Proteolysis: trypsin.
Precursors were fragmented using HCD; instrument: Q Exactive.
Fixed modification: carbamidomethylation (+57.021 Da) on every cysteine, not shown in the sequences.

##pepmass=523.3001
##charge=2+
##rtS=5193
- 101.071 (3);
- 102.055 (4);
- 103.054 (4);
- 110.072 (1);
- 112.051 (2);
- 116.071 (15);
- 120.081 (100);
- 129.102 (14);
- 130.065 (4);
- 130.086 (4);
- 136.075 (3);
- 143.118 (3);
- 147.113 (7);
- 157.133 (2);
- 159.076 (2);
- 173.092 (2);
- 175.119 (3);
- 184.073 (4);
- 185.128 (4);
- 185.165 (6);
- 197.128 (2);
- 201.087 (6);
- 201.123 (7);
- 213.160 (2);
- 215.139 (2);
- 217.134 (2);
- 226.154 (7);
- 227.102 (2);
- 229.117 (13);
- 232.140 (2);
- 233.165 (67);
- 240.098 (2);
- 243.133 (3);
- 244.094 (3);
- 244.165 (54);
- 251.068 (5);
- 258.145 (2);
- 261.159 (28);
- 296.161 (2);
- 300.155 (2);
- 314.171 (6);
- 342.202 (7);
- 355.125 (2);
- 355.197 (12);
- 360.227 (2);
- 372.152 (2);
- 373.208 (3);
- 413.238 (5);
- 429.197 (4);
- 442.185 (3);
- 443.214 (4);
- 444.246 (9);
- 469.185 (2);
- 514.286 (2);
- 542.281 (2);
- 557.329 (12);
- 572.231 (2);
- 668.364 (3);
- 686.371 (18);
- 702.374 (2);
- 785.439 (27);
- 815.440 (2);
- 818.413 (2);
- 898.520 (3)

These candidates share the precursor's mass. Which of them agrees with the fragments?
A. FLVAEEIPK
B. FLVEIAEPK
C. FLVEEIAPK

B, FLVEIAEPK. b and y ion matches: 7 for A, 10 for B and 8 for C.

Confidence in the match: almost certain, 99%
Assigned peaks: imm F at 120.081, a2+ at 233.165, y2+ at 244.165, b2+ at 261.159, y7+ at 785.439, y6+ at 686.371, y1-H2O+ at 129.102, internal-VE at 229.117, y3-H2O+ at 355.197, y5+ at 557.329, y4+ at 444.246, y1+ at 147.113, y2-H2O+ at 226.154, internal-LVE at 342.202, internal-VE-CO at 201.123, internal-AE at 201.087, internal-EIA at 314.171, internal-LV-CO at 185.165, internal-VEIA at 413.238, imm E at 102.055, internal-EIAE at 443.214, y1-NH3+ at 130.086, internal-IA at 185.128, y8+ at 898.520, y3+ at 373.208, y6-H2O+ at 668.364, internal-EI at 243.133, internal-LV at 213.160, internal-EI-CO at 215.139, internal-EP at 227.102, b3+ at 360.227, internal-EIA-H2O at 296.161, internal-AE-CO at 173.092, internal-IA-CO at 157.133